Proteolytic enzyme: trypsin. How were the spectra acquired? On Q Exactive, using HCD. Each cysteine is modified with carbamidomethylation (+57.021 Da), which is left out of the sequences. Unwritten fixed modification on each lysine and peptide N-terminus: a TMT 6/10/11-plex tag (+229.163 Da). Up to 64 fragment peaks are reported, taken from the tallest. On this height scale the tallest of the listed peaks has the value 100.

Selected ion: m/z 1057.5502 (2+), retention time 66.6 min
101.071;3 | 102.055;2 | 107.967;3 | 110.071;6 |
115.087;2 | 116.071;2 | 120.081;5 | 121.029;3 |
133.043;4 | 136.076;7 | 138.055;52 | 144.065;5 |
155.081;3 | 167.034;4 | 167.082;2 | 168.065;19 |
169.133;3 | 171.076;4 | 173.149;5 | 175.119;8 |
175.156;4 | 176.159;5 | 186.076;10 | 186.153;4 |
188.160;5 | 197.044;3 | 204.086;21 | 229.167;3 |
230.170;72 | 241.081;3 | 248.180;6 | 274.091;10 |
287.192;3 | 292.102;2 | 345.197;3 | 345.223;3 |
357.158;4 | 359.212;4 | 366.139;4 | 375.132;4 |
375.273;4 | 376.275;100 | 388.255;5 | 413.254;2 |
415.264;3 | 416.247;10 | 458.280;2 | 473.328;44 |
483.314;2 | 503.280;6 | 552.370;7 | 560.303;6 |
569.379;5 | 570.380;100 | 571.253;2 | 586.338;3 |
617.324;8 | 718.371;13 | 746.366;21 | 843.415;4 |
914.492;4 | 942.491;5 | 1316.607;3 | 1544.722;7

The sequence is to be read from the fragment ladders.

Precursor neutral mass is 2113.086 Da (m/z 1057.5502, charge state 2+).

Take water plus a proton (19.018) as the start and read the y series from the C-terminus:
y1 376.275: +357.257 = K(+229.16)
y2 473.328: +97.053 = P
y3 570.380: +97.052 = P
Difference between MH+ and the last y ion: 1543.71 = a stretch that the mass alone does not identify

b series, N-terminal residue first, counted from a proton (1.007):
b1 416.247: +415.240 = W with the terminal +229.16
b2 503.280: +87.033 = S
b3 560.303: +57.023 = G
b4 617.324: +57.021 = G
b5 746.366: +129.042 = E
b6 843.415: +97.049 = P
b7 942.491: +99.076 = V
b? 1316.607: +374.116 = a stretch that the mass alone does not identify
b? 1544.722: +228.115 = a gap, perhaps D + L/I, or E + V
Going from the last b ion to the whole peptide (MH+ minus water): 551.36 = a stretch that the mass alone does not identify

Together the steps give WSGGEPV<374.116><228.115>PPK, with each open stretch written as its mass.

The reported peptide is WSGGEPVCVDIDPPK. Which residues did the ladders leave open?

Gap 374.116 -> C[Carbamidomethyl]VD (374.126)
Gap 228.115 -> ID (228.111)
Peptide mass: 2113.092 Da (calculated).

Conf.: 99%
Annotated peaks: Imm-E = 102.055 | Imm-C(cam) = 133.043 | intact tag = 230.170 | internal PVC = 357.158 | internal CVD = 375.132 | y1 = 376.275 | a1 = 388.255 | b1 = 416.247 | y2 = 473.328 | b2 = 503.280 | y3-H2O = 552.370 | b3 = 560.303 | y3 = 570.380 | internal PVCVD = 571.253 | b4 = 617.324 | a5 = 718.371 | b5 = 746.366 | b6 = 843.415 | a7 = 914.492 | b7 = 942.491 | b10 = 1316.607 | b12 = 1544.722